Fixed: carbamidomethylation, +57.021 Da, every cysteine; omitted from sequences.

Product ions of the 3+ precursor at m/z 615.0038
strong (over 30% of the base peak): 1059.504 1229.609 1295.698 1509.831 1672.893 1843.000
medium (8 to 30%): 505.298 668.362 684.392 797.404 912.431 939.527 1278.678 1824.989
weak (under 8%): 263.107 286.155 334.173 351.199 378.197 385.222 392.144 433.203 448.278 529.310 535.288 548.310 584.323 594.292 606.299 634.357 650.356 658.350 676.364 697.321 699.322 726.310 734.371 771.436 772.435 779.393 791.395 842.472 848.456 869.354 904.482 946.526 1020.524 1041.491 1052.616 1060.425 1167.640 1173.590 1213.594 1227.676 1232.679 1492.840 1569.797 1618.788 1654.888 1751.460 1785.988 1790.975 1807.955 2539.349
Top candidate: GIYK(+86.04)QDLPALEEKPR
Chance of being right: 90%
Lower-ranked matches: none in contention
Modifications: hydroxyisobutyrylation on K4
Molecular formula: C83H135N21O26
Calculated monoisotopic mass: 1841.9887 Da
Precursor mass error: +0.5 ppm
Matched intensity: 57%
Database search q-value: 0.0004
From protein: Heat shock 70 kDa protein 4 (Hspa4, Q61316)
Organism: Mus musculus
Peptide ends: one end was not made by the enzyme
Annotation: [(529.310, "y4"), (658.350, "y5"), (771.436, "y6"), (842.472, "y7"), (939.527, "y8"), (1052.616, "y9"), (1167.640, "y10"), (584.323, "y10++"), (1295.698, "y11"), (1509.831, "y12"), (1672.893, "y13"), (1785.988, "y14"), (334.173, "b3"), (548.310, "b4"), (676.364, "b5"), (791.395, "b6"), (904.482, "b7"), (1278.678, "y11-NH3"), (1654.888, "y13-H2O"), (1843.000, "precursor"), (668.362, "PALEEK internal")]

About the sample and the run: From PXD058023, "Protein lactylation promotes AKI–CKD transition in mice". organism=Mus musculus. The sample: material: kidney. The digest was prepared with trypsin. Acquisition was done on timsTOF Pro. Processing: isotope clusters collapsed and converted to charge 1; other peaks left as measured.